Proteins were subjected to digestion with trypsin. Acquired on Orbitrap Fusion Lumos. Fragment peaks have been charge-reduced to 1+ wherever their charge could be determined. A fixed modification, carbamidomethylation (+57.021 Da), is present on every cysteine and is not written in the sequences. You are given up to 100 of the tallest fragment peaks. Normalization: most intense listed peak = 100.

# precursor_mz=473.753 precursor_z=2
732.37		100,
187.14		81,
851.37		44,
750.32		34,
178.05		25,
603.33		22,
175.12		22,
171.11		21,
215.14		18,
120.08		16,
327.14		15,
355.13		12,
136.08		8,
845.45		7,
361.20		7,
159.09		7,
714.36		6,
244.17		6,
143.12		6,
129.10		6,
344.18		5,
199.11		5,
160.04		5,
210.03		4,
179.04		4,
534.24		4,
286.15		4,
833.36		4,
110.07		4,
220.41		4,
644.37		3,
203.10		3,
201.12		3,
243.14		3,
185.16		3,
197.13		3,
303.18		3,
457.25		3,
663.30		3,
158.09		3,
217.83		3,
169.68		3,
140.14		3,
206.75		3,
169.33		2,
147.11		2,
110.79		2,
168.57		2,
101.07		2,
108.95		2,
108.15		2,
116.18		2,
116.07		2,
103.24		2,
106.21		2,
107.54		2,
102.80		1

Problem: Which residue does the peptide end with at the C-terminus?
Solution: R, that is, arginine.

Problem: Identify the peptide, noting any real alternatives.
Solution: TLEEIWR [95%]

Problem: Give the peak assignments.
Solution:
* 175.12 = y1
* 361.20 = y2
* 603.33 = y4
* 732.37 = y5
* 845.45 = y6
* 215.14 = b2
* 344.18 = b3
* 158.09 = y1-NH3
* 457.25 = y3-NH3
* 714.36 = y5-H2O
* 197.13 = b2-H2O
* 187.14 = a2
* 243.14 = int LE
* 159.09 = imm. W

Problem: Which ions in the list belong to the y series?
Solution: y1, y2, y4, y5 and y6.